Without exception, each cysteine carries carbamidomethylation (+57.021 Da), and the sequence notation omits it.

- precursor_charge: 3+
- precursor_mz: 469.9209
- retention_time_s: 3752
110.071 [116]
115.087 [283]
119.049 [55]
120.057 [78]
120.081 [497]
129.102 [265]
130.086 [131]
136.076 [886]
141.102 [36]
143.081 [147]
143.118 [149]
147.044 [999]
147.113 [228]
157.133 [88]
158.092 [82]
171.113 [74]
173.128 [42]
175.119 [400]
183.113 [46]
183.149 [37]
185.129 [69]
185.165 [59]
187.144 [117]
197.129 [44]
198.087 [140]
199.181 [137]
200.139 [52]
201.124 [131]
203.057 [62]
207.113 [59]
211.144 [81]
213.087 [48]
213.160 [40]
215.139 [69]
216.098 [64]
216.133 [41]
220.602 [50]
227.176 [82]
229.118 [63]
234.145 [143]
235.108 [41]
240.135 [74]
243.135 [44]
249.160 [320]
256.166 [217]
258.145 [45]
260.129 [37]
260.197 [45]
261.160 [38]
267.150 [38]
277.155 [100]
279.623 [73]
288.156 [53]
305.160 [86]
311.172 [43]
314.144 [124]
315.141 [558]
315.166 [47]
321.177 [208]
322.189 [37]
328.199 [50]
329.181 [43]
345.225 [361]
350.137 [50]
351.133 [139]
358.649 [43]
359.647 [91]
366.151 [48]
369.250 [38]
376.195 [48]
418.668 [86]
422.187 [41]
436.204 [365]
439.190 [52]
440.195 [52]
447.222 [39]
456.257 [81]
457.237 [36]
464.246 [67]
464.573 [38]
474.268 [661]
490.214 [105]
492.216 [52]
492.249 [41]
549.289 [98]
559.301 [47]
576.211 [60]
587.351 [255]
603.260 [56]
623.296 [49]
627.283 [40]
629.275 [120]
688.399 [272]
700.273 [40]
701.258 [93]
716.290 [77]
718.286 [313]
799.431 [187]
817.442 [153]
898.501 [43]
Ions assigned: y1 +R (175.119) | y3 +GL (345.225) | y4 +E (474.268) | y5 +I (587.351) | y6 +T (688.399) | y7 +E (817.442) | b2 +YL (277.155) | b5 +GSA (492.249) | y1-NH3 (158.092) | y3-NH3 (328.199) | y4-H2O (456.257) | y4-NH3 (457.237) | y7-H2O (799.431) | y8-H2O (898.501) | a2 (249.160) | precursor-NH3^3 (464.246) | internal-GSA-H2O (198.087) | internal-GSA (216.098) | internal-LGS-H2O (240.135) | internal-LGS (258.145) | internal-GSAV (315.166) | internal-LGSA (329.181) | Imm-Y (136.076)
Match: YLGSAVETIEGLR
Est. probability: 0.99
Could also be: n/a
Molecular formula: C62H102N16O21; Error: +0.2 ppm; Backbone bonds with an ion: 8 of 12; Organism: Dehalobacter restrictus; Neutral mass: 1406.741 Da; Order not fixed by the main ion series: Y1-L2, G3-A5, G11-L12

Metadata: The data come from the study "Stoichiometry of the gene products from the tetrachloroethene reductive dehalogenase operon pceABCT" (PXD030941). Sample from Dehalobacter restrictus. Cleavage enzyme: trypsin. MS instrument: Orbitrap Exploris 480 | fragmentation: HCD.